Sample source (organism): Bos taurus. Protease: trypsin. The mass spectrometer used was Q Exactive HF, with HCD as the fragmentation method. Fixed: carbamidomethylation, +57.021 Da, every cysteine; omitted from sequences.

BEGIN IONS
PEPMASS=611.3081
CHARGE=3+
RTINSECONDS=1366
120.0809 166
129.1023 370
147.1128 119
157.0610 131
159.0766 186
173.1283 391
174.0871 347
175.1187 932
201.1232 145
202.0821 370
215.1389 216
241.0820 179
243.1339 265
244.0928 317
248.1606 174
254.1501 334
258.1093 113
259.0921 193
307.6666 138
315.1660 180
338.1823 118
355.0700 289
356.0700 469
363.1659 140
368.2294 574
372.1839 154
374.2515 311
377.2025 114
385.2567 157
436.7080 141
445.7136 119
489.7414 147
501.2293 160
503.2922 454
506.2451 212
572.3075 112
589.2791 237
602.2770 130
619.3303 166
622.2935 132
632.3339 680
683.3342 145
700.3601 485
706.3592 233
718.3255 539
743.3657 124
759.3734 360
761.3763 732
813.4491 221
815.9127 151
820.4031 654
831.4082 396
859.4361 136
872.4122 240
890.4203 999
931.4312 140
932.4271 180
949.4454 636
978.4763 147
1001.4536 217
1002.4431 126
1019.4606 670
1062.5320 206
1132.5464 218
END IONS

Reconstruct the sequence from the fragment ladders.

Precursor (3+) at m/z 611.3081: neutral mass 1830.902 Da.

Starting from water plus a proton (19.018), the y series reads from the C-terminus:
y1 175.1187: +156.1009 = R
y3 374.2515: +199.1328 = a gap that may be A + K (this step gives no order)
y4 503.2922: +129.0407 = E
y5 632.3339: +129.0417 = E
y6 761.3763: +129.0424 = E
y7 890.4203: +129.0440 = E
y8 1019.4606: +129.0403 = E
y9 1132.5464: +113.0858 = L/I
Interval from the last y ion to the full peptide (MH+): 699.36 = a gap, left open

b-ion ladder, read starting at the N-terminus, from a single proton (1.007):
b2 202.0821: +201.0748 = a gap that may be N + S (this step gives no order)
b3 315.1660: +113.0839 = L/I
b5 572.3075: +257.1415 = a gap that may be E + K, or R + T (this step gives no order)
b6 700.3601: +128.0526 = Q
b7 813.4491: +113.0890 = L/I

The steps fix <gap 201.0748>L<gap 257.1415>QLEEEEE<gap 199.1328>R, where a mass stands for residues that they leave open. Read L as L or I.

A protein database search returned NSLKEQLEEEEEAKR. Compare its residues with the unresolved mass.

201.0748 Da is NS, whose residues add up to 201.075.
257.1415 Da is KE, whose residues add up to 257.138.
199.1328 Da is AK, whose residues add up to 199.132.
The peptide's calculated mass is 1830.896 Da.

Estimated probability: 99%
Peak annotations: 890.4203 (y7) | 175.1187 (y1) | 761.3763 (y6) | 632.3339 (y5) | 1019.4606 (y8) | 700.3601 (b6) | 503.2922 (y4) | 173.1283 (internal SL-28) | 202.0821 (b2) | 759.3734 (y12^2) | 174.0871 (a2) | 374.2515 (y3) | 243.1339 (internal LE) | 872.4122 (y7-18) | 813.4491 (b7) | 1132.5464 (y9) | 1001.4536 (y8-18) | 215.1389 (internal LE-28) | 259.0921 (internal EE) | 315.1660 (b3) | 241.0820 (internal EE-18) | 501.2293 (y8-18^2) | 372.1839 (y6-18^2) | 815.9127 (y13^2) | 201.1232 (internal SL) | 683.3342 (b6-17) | 436.7080 (y7-18^2) | 307.6666 (y5-18^2) | 859.4361 (y14^2) | 622.2935 (y10-17^2) | 1002.4431 (y8-17) | 743.3657 (y6-18) | 445.7136 (y7^2) | 258.1093 (internal EQ) | 572.3075 (b5)